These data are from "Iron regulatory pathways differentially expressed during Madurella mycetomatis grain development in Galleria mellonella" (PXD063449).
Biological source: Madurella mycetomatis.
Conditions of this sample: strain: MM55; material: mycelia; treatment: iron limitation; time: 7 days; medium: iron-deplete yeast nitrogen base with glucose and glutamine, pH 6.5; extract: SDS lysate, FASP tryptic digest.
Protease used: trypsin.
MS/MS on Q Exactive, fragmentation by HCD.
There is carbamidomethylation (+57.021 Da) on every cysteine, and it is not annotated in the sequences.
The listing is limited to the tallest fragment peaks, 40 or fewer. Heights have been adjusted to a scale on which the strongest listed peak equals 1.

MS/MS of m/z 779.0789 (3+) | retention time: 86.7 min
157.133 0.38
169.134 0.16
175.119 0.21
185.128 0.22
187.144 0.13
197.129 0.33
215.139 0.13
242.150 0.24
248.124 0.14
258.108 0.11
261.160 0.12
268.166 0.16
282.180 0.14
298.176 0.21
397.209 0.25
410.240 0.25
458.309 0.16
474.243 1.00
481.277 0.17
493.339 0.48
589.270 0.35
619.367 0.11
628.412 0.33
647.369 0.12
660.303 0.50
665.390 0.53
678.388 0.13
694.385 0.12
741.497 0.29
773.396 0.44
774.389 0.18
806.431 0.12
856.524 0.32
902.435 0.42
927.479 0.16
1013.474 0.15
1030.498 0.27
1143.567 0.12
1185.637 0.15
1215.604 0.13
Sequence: LTTPVAEPALQALQELADGNQR
Confidence in the match: very likely, 90%
Chemical formula: C100H167N29O35; Calculated mass: 2334.2179 Da; Precursor error: -1.3 ppm; Backbone bonds with an ion: 9 of 21; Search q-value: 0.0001; Source protein: Twinfilin (MMYC01_201842, A0A175WDX9); Location: 178-199; Order not fixed by the main ion series: L1-T2, T3-A12, G19-Q21
Labelled peaks:
157.133 0.38 internal AL-CO
169.134 0.16 unassigned
175.119 0.21 y1
185.128 0.22 internal AL
187.144 0.13 a2
197.129 0.33 b2-H2O
215.139 0.13 b2
242.150 0.24 internal LQ
248.124 0.14 unassigned
258.108 0.11 internal QE
261.160 0.12 unassigned
268.166 0.16 internal PVA
282.180 0.14 internal PAL
298.176 0.21 b3-H2O
397.209 0.25 internal PVAE
410.240 0.25 internal PALQ
458.309 0.16 unassigned
474.243 1.00 y4
481.277 0.17 internal PALQA
493.339 0.48 unassigned
589.270 0.35 y5
619.367 0.11 unassigned
628.412 0.33 unassigned
647.369 0.12 unassigned
660.303 0.50 y6
665.390 0.53 unassigned
678.388 0.13 unassigned
694.385 0.12 b7-H2O
741.497 0.29 unassigned
773.396 0.44 y7
774.389 0.18 unassigned
806.431 0.12 unassigned
856.524 0.32 unassigned
902.435 0.42 y8
927.479 0.16 unassigned
1013.474 0.15 y9-NH3
1030.498 0.27 y9
1143.567 0.12 y10
1185.637 0.15 unassigned
1215.604 0.13 unassigned